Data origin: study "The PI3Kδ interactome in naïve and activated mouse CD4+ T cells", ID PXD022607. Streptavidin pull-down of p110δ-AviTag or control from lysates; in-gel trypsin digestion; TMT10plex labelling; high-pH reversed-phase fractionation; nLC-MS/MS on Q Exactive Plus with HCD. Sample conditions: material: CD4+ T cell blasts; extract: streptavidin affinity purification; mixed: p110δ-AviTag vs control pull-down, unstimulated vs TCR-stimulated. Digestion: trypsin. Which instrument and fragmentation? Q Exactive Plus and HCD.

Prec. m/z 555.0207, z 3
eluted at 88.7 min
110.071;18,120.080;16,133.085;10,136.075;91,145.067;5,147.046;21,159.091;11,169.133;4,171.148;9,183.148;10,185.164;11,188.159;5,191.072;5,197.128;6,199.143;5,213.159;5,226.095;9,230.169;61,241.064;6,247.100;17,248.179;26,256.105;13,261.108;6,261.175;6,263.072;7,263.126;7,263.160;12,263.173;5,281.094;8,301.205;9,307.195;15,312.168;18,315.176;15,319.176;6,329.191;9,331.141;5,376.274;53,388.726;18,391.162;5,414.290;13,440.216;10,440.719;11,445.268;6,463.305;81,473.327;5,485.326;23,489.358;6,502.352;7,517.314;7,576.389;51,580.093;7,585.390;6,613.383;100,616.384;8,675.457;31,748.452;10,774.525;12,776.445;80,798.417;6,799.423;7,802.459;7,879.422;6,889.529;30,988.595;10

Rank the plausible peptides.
{"(tmt)-ALAQYLVVLSK(tmt)": "99%"}

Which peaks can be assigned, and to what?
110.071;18 [?],120.080;16 [?],133.085;10 [?],136.075;91 [Y immonium],145.067;5 [?],147.046;21 [?],159.091;11 [?],169.133;4 [?],171.148;9 [int. VV-CO],183.148;10 [?],185.164;11 [int. LV-CO],188.159;5 [?],191.072;5 [?],197.128;6 [?],199.143;5 [int. VV],213.159;5 [int. LV],226.095;9 [?],230.169;61 [whole tag],241.064;6 [?],247.100;17 [?],248.179;26 [?],256.105;13 [?],261.108;6 [?],261.175;6 [?],263.072;7 [?],263.126;7 [?],263.160;12 [?],263.173;5 [?],281.094;8 [?],301.205;9 [b1],307.195;15 [?],312.168;18 [?],315.176;15 [?],319.176;6 [?],329.191;9 [?],331.141;5 [?],376.274;53 [y1],388.726;18 [?],391.162;5 [?],414.290;13 [b2],440.216;10 [?],440.719;11 [?],445.268;6 [?],463.305;81 [y2],473.327;5 [?],485.326;23 [b3],489.358;6 [?],502.352;7 [?],517.314;7 [?],576.389;51 [y3],580.093;7 [?],585.390;6 [a4],613.383;100 [b4],616.384;8 [y9-H2O++],675.457;31 [y4],748.452;10 [a5],774.525;12 [y5],776.445;80 [b5],798.417;6 [?],799.423;7 [?],802.459;7 [?],879.422;6 [?],889.529;30 [b6],988.595;10 [b7]

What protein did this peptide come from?
Huntingtin (Htt, P42859), residues 2203 to 2213.